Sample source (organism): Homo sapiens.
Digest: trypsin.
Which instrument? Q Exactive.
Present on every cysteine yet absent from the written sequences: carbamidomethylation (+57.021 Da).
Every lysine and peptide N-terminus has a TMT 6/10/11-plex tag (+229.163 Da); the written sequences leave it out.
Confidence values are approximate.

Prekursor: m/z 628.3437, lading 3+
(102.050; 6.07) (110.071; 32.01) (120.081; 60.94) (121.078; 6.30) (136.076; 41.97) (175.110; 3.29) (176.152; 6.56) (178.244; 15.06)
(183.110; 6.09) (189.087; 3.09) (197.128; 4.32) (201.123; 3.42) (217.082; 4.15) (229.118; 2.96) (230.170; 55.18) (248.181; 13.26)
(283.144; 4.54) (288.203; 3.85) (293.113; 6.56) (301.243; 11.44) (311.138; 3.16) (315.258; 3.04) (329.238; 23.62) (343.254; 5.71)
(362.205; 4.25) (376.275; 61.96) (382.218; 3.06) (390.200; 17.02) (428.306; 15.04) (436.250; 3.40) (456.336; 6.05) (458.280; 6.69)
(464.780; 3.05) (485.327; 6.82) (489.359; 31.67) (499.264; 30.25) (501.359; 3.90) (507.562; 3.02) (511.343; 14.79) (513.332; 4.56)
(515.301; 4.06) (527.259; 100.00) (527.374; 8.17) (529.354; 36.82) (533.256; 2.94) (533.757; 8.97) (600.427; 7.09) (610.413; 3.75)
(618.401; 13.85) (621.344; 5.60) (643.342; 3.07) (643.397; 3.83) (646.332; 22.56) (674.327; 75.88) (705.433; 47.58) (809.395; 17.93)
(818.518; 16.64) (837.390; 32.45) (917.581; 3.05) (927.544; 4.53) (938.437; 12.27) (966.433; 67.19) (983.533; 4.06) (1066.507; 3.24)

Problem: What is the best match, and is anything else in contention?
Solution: CHFYEVLSEIK (prob. 99%)

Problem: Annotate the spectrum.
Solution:
- y1 +K, 376.275
- y2 +I, 489.359
- y3 +E, 618.401
- y4 +S, 705.433
- y5 +L, 818.518
- y6 +V, 917.581
- b1 +C, 390.200
- b2 +H, 527.259
- b3 +F, 674.327
- b4 +Y, 837.390
- b5 +E, 966.433
- b6(2+) +V, 533.256
- y7-NH3(2+), 515.301
- a1, 362.205
- a2, 499.264
- a3, 646.332
- a4, 809.395
- a5, 938.437
- internal-SE-CO, 189.087
- internal-LS, 201.123
- internal-SE, 217.082
- internal-EV, 229.118
- internal-FY-CO, 283.144
- internal-YE, 293.113
- internal-FY, 311.138
- immonium H, 110.071
- immonium F, 120.081
- immonium Y, 136.076
- intact tag, 230.170

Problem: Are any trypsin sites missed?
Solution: Count: 0.